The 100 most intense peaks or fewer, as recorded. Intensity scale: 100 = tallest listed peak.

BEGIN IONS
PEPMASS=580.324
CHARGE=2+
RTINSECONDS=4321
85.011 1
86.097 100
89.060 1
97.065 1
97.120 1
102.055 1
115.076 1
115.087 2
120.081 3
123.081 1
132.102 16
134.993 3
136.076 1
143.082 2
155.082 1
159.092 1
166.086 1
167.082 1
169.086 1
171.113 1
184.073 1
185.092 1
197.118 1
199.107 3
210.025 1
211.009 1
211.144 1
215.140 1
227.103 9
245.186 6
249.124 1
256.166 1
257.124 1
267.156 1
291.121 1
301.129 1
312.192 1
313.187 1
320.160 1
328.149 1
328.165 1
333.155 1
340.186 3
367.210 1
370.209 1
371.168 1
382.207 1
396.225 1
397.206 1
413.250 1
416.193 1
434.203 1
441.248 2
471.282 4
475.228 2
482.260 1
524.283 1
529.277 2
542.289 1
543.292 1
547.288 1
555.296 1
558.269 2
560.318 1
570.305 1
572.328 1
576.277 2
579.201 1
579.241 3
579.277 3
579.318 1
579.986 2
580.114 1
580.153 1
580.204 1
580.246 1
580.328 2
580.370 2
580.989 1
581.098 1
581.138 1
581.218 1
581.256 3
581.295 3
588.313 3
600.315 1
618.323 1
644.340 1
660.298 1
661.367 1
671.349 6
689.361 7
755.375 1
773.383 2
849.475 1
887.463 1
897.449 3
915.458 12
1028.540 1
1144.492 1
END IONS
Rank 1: AAIGGAFTPEIL
Reliability: 99%
Alternative assignments: none found
Modifications: none
Matched intensity: 75%
Bond coverage: 9 of 11
Protein's organism: Tenebrio molitor
Neutral mass: 1158.633 Da
Fragment ions:
| m/z | ion |
|---|---|
| 132.102 | y1 |
| 245.186 | y2 |
| 471.282 | y4 |
| 572.328 | y5 |
| 143.082 | b2 |
| 256.166 | b3 |
| 313.187 | b4 |
| 370.209 | b5 |
| 441.248 | b6 |
| 588.313 | b7 |
| 689.361 | b8 |
| 915.458 | b10 |
| 1028.540 | b11 |
| 570.305 | b7-H2O |
| 671.349 | b8-H2O |
| 897.449 | b10-H2O |
| 115.087 | a2 |
| 413.250 | a6 |
| 560.318 | a7 |
| 661.367 | a8 |
| 887.463 | a10 |
| 171.113 | internal IG |
| 199.107 | internal TP |
| 227.103 | internal PE |
| 249.124 | internal FT |
| 320.160 | internal AFT |
| 328.149 | internal TPE |
| 333.155 | internal GGAF |
| 340.186 | internal PEI |
| 86.097 | L/I immonium |
| 102.055 | E immonium |
| 120.081 | F immonium |

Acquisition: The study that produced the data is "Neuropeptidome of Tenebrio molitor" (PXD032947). The origin of the sample is Tenebrio molitor. No protease was added before measurement. Instrument for these spectra: Q Exactive.